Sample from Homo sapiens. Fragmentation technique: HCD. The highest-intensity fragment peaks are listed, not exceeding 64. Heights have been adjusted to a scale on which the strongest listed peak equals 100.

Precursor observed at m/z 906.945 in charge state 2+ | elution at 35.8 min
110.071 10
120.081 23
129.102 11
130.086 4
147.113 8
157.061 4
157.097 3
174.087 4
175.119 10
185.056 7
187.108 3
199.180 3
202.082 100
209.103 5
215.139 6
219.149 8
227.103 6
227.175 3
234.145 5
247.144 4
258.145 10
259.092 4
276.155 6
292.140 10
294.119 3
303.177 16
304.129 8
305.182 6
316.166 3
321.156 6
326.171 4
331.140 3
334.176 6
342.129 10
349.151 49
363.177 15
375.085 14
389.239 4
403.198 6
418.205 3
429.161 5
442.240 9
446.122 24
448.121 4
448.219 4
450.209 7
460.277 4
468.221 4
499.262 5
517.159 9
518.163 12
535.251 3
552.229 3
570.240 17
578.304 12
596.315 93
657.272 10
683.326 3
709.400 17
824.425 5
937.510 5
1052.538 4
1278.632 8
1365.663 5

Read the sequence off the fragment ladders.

For the precursor at m/z 906.945 in charge state 2+, the neutral mass is 1811.875 Da.

y series from the C-terminal end, starting value H2O + H+ (19.018):
y1 147.113: +128.095 = K
y2 234.145: +87.032 = S
y3 305.182: +71.037 = A
y4 442.240: +137.058 = H
y5 499.262: +57.022 = G
y6 596.315: +97.053 = P
y7 709.400: +113.085 = L/I
y8 824.425: +115.025 = D
y9 937.510: +113.085 = L/I
y10 1052.538: +115.028 = D
y12 1278.632: +226.094 = a gap that could be E + P
y13 1365.663: +87.031 = S
MH+ exceeds the last y ion by 447.22, corresponding to an unread stretch

b ladder (N-terminus first), start = proton (1.007):
b2 202.082: +201.075 = a gap that could be N + S
b3 349.151: +147.069 = F
b4 448.219: +99.068 = V
b5 535.251: +87.032 = S

Putting the steps together: [gap 201.075]FVS[gap 226.094]DLDLPGHASK. This is not a full sequence. L stands for leucine or isoleucine, which have the same mass.

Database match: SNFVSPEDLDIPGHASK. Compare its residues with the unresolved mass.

- SN: calculated 201.075, observed 201.075
- PE: calculated 226.095, observed 226.094
Its calculated mass is 1811.869 Da, and the precursor gives 1811.875.

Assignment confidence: very high
Explained peaks: 147.113 [y1], 234.145 [y2], 305.182 [y3], 442.240 [y4], 499.262 [y5], 596.315 [y6], 709.400 [y7], 824.425 [y8], 937.510 [y9], 1052.538 [y10], 1278.632 [y12], 1365.663 [y13], 202.082 [b2], 349.151 [b3], 448.219 [b4], 535.251 [b5], 129.102 [y1-H2O], 130.086 [y1-NH3], 578.304 [y6-H2O], 185.056 [b2-NH3], 331.140 [b3-H2O], 174.087 [a2], 321.156 [a3], 187.108 [internal VS], 209.103 [internal HA], 219.149 [internal FV-CO], 227.103 [internal PE], 247.144 [internal FV], 292.140 [internal PGH], 316.166 [internal FVS-H2O], 326.171 [internal DIP], 334.176 [internal FVS], 342.129 [internal PED], 363.177 [internal PGHA], 429.161 [internal SPED], 450.209 [internal PGHAS], 570.240 [internal PEDLD], 683.326 [internal PEDLDI], 110.071 [H immonium], 120.081 [F immonium]